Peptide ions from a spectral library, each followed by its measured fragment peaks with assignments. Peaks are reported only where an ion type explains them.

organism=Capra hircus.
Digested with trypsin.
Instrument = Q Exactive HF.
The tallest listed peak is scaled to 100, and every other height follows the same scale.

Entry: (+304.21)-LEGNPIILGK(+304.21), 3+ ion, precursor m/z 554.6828
102.0550 2 imm. E
172.0718 5 internal GN
183.1492 16 internal PI-CO
211.1442 3 internal PI
283.1034 3 internal EGN-H2O
301.1145 2 internal EGN
305.2081 6 whole tag
390.2974 2 a1
418.2926 19 b1
451.3151 7 y1
508.3353 30 y2
519.3401 1 a2
547.3350 13 b2
604.3565 13 b3
621.4196 17 y3
690.4046 8 a4
700.3876 1 b4-H2O
701.3737 3 b4-NH3
718.3992 100 b4
734.5034 11 y4
815.4523 6 b5
900.5423 4 a6
911.5120 1 b6-NH3
928.5364 9 b6
1041.6201 1 b7
Confidence in the match: high

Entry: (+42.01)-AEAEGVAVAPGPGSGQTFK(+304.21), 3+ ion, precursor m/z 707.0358
101.0714 5 imm. Q
102.0551 56 imm. E
127.0868 10 internal PG-CO
129.1024 7 internal GV-CO
141.1030 10 internal AP-CO
143.1186 7 internal VA-CO
155.0819 34 internal PG
157.0977 8 internal GV
169.0973 6 internal AP
171.1128 15 internal VA
183.0771 10 internal EA-H2O
187.0708 17 internal EG
201.0872 24 internal EA
224.1034 5 internal PGS-H2O
228.1347 18 internal GVA
242.1141 6 internal PGS
243.0976 100 b2
258.1094 24 internal AEG
286.1407 11 a3
296.1250 7 b3-H2O
299.1359 8 internal GPGS
305.2098 8 whole tag
309.1563 8 internal PGPG
314.1350 71 b3
387.1494 7 internal EAEG
425.1680 9 b4-H2O
443.1768 37 b4
451.3140 45 y1
500.1998 42 b5
554.8062 7 y8-NH3 2+
563.3154 16 y8 2+
598.3830 25 y2
599.2684 13 b6
631.3383 6 y10-H2O 2+
631.8428 8 y10-NH3 2+
640.3501 16 y10 2+
640.8506 22 y10 2+ 13C
699.4316 28 y3
884.5164 14 y5
971.5388 5 y6
1028.5627 7 y7
1279.6818 6 y10
Confidence in the match: high

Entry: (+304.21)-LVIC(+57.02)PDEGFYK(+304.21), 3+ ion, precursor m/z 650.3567
102.0550 10 imm. E
133.0430 46 imm. C(cam)
136.0757 42 imm. Y
302.0984 6 internal DEG
305.2093 38 whole tag
342.1298 13 internal PDE
373.1142 13 internal C(+57.02)PD
390.2964 10 a1
399.1508 8 internal PDEG
418.2925 94 b1
451.3141 73 y1
489.3665 14 a2
517.3615 100 b2
602.4493 8 a3
614.3773 38 y2
630.4455 51 b3
761.4447 7 y3
762.4787 11 a4
790.4767 22 b4
818.4680 12 y4
1002.5563 7 b6
Confidence in the match: high

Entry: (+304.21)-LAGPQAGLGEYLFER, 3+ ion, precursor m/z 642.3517
101.0708 7 imm. Q
102.0554 6 imm. E
112.0872 4 imm. R-NH3
127.0869 9 internal GP-CO
136.0759 31 imm. Y
143.1182 11 internal GL-CO
155.0817 9 internal GP
158.0921 6 y1-NH3
171.1131 6 internal GL
175.1189 31 y1
187.0727 8 internal GE
226.1191 32 y3 2+
249.1249 6 internal FE-CO
277.1189 5 internal FE
283.1408 11 internal GPQ
287.1346 5 y2-NH3
300.1547 5 internal LGE
304.1617 6 y2
350.1356 14 internal GEY
354.1783 8 internal AGPQ
390.2980 10 a1
418.2935 72 b1
434.2029 12 y3-NH3
451.2298 16 y3
461.3392 5 a2
489.3313 51 b2
518.3590 6 a3
546.3530 100 b3
564.3111 10 y4
727.3785 23 y5
743.4720 6 a5
771.4620 21 b5
842.5046 5 b6
856.4195 9 y6
899.5206 19 b7
913.4459 43 y7
1026.5171 7 y8
1083.5543 20 y9
1154.5864 15 y10
Confidence in the match: high

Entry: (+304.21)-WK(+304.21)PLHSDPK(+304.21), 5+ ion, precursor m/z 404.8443
110.0712 100 imm. H
159.0911 63 imm. W
274.6869 10 y2 2+
305.2077 32 whole tag
340.1243 26 internal HSD
444.2481 8 y5 2+
451.3144 29 y1
462.2955 53 b2 2+
463.2916 10 a1
491.2867 15 b1
548.3655 28 y2
567.3621 18 b4 2+
Confidence in the match: high